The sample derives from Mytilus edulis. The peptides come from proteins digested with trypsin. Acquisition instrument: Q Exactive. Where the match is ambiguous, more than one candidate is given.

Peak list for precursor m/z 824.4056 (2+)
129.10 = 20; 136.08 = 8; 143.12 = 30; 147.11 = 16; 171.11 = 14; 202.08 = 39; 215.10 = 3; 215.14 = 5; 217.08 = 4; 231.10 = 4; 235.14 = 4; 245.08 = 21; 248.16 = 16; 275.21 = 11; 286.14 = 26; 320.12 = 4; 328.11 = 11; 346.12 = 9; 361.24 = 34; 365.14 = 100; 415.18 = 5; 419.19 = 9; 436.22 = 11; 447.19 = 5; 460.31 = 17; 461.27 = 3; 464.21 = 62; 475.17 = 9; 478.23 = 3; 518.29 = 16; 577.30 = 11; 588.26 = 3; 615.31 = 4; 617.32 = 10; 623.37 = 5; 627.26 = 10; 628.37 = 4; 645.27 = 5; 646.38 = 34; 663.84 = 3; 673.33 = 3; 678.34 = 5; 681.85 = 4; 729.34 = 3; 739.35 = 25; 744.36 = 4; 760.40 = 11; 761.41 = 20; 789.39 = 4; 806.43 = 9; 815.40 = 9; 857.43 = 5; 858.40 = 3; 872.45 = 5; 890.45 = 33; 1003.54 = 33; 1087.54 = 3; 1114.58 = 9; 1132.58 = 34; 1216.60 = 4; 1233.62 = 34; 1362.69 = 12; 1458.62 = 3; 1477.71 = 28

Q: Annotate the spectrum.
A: 646.38 is y6 | 1233.62 is y11 | 1132.58 is y10 | 1003.54 is y9 | 890.45 is y8 | 143.12 is a2 | 1477.71 is y13 | 286.14 is b3 | 739.35 is y13^2+ | 245.08 is DE internal | 761.41 is y7 | 129.10 is y1-H2O | 518.29 is y5 | 147.11 is y1 | 171.11 is b2 | 1362.69 is y12 | 275.21 is y2 | 328.11 is DET-H2O internal | 627.26 is b6-H2O | 617.32 is y11^2+ | 346.12 is DET internal | 1114.58 is y10-H2O | 815.40 is parent-H2O^2+ | 475.17 is DETE internal | 415.18 is b4 | 645.27 is b6 | 872.45 is y8-H2O | 681.85 is y12^2+ | 628.37 is y6-H2O | 1216.60 is y11-NH3 | 217.08 is DE-CO internal | 231.10 is ET internal | 215.10 is VD internal | 673.33 is y12-NH3^2+ | 461.27 is y4

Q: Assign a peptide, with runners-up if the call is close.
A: {"AVDETEIEDKGGEKK": "99%"}

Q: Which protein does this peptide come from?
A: Uncharacterized protein (MEDL_12583, A0A8S3QXK3), residues 346 to 360.

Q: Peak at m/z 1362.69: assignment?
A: The ion y12 gives the peak at m/z 1362.69; it corresponds to the last 12 residues (ETEIEDKGGEKK), charge 1+.

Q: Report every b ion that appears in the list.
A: b2, b3, b4 and b6.